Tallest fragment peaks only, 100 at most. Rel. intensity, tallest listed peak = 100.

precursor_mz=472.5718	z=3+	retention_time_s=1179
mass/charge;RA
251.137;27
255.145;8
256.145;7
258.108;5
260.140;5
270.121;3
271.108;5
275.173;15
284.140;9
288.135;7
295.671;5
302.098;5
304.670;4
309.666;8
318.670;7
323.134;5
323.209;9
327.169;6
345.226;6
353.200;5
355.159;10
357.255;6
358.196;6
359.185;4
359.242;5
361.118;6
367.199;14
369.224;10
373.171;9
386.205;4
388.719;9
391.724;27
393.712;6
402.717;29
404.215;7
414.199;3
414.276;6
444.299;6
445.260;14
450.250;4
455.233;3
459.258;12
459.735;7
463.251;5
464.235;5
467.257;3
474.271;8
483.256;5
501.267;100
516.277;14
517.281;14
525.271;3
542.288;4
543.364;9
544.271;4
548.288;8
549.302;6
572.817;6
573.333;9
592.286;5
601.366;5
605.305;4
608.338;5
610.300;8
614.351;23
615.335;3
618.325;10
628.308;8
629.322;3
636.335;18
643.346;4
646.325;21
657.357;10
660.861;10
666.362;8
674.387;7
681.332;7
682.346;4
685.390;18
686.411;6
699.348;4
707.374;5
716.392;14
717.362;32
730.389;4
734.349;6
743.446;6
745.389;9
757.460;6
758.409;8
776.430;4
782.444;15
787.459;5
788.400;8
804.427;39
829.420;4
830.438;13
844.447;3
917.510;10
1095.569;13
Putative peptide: EKPWSAAEC[+57.0215]LPK
Probability: 90%
Other candidates: none
Molecular formula: C63H98N16O19S | Calculated monoisotopic mass: 1414.6915 Da | Mass error: +1.5 ppm | Bond coverage: 5 of 11 | Protein match: Polymerase/histidinol phosphatase N-terminal domain-containing protein (MXAN_3697, Q1D639) | Position in protein: 94-105 | Order not fixed by the main ion series: E1-S5, L10-K12
Peaks accounted for: 357.26 y3 | 359.19 y6²⁺ | 517.28 y4 | 610.30 b5-H2O | 628.31 b5 | 646.33 y5 | 681.33 b6-H2O | 699.35 b6 | 717.36 y6 | 788.40 y7

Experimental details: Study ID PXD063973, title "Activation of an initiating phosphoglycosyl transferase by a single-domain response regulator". Source organism: Myxococcus xanthus DK 1622. Conditions of this sample: strain: DK1622 background; material: cells. Peptides were generated by digestion with trypsin. The instrument was Orbitrap Exploris 480, and the fragmentation method was HCD.